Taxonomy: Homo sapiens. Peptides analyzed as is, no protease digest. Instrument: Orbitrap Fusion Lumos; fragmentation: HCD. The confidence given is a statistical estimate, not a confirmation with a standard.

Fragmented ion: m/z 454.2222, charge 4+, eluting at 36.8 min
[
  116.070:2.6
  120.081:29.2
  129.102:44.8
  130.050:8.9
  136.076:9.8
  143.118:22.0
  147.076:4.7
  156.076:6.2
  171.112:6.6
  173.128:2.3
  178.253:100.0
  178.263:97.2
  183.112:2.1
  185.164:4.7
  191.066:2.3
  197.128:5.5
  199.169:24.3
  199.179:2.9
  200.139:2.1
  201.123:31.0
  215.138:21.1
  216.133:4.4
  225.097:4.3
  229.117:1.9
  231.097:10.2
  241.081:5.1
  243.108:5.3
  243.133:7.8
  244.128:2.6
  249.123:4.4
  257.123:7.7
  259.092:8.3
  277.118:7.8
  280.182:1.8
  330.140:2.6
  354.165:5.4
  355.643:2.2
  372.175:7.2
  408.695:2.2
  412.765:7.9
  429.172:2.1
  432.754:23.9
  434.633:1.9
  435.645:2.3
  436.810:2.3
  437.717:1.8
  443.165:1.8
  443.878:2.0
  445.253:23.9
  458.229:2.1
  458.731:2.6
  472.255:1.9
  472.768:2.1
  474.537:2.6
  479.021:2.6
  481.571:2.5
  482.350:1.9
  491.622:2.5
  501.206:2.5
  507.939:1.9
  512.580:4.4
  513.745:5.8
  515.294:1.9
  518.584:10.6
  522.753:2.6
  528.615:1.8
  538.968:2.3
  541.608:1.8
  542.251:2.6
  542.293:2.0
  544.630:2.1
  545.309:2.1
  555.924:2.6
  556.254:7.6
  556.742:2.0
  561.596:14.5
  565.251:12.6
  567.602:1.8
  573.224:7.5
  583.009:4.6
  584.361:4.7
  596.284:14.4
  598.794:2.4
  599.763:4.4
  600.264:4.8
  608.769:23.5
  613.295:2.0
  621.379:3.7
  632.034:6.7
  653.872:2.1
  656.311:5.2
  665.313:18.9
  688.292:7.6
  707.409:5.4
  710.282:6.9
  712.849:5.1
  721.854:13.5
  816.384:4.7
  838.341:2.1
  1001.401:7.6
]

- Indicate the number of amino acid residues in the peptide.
  Length: 15 residues.

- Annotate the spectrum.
  243.108 y2 +HS; 330.140 y3 +S; 573.224 y5 +NE; 710.282 y6 +H; 355.643 y6++; 838.341 y7 +Q; 1001.401 y8 +Y; 501.206 y8++; 565.251 y9++ +K; 608.769 y10++ +S; 665.313 y11++ +L; 443.878 y11+++; 721.854 y12++ +L; 481.571 y12+++; 567.602 y14+++ +EE; 243.133 b2 +LE; 372.175 b3 +E; 225.097 y2-H2O; 556.254 y9-H2O++; 556.742 y9-NH3++; 599.763 y10-H2O++; 656.311 y11-H2O++; 712.849 y12-H2O++; 354.165 b3-H2O; 215.138 a2; 136.076 Imm-Y; 600.264 y10-H2O++ 13C

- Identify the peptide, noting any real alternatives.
  - LEELLSKYQHNESHS: 99%